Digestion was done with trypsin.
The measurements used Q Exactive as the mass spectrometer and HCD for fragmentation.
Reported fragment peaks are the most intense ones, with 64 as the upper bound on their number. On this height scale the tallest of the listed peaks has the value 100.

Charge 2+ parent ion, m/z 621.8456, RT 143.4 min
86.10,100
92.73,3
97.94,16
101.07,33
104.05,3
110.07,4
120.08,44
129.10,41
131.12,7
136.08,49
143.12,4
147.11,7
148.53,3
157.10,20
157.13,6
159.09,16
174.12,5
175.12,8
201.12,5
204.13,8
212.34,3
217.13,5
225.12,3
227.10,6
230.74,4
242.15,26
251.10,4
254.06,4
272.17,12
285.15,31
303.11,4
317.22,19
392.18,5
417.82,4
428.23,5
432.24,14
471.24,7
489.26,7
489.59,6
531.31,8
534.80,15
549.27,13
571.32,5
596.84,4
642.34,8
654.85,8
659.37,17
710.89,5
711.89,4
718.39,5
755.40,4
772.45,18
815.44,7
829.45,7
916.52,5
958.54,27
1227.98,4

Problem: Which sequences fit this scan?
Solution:
  (carb)-LQWLQVDLGK	0.90

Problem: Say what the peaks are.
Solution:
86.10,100 [immonium L/I]
92.73,3 [unassigned]
97.94,16 [unassigned]
101.07,33 [immonium Q]
104.05,3 [unassigned]
110.07,4 [unassigned]
120.08,44 [unassigned]
129.10,41 [a1]
131.12,7 [unassigned]
136.08,49 [unassigned]
143.12,4 [unassigned]
147.11,7 [y1]
148.53,3 [unassigned]
157.10,20 [b1]
157.13,6 [unassigned]
159.09,16 [immonium W]
174.12,5 [unassigned]
175.12,8 [unassigned]
201.12,5 [unassigned]
204.13,8 [y2]
212.34,3 [unassigned]
217.13,5 [unassigned]
225.12,3 [unassigned]
227.10,6 [unassigned]
230.74,4 [unassigned]
242.15,26 [int LQ]
251.10,4 [unassigned]
254.06,4 [unassigned]
272.17,12 [unassigned]
285.15,31 [b2]
303.11,4 [unassigned]
317.22,19 [y3]
392.18,5 [unassigned]
417.82,4 [unassigned]
428.23,5 [int QWL]
432.24,14 [y4]
471.24,7 [b3]
489.26,7 [unassigned]
489.59,6 [unassigned]
531.31,8 [y5]
534.80,15 [y9-18^2+]
549.27,13 [unassigned]
571.32,5 [unassigned]
596.84,4 [unassigned]
642.34,8 [y6-17]
654.85,8 [unassigned]
659.37,17 [y6]
710.89,5 [unassigned]
711.89,4 [unassigned]
718.39,5 [unassigned]
755.40,4 [unassigned]
772.45,18 [y7]
815.44,7 [unassigned]
829.45,7 [unassigned]
916.52,5 [unassigned]
958.54,27 [y8]
1227.98,4 [unassigned]

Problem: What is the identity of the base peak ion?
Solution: For m/z 86.10, the assignment is immonium L/I: the immonium ion of leucine or isoleucine.

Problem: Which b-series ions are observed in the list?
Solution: b1, b2 and b3.

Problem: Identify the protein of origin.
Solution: F5/8 type C domain-containing protein (NEMVEDRAFT_v1g239698, A7RP38), residues 342 to 351 (not unique: other genes encoding it, 1).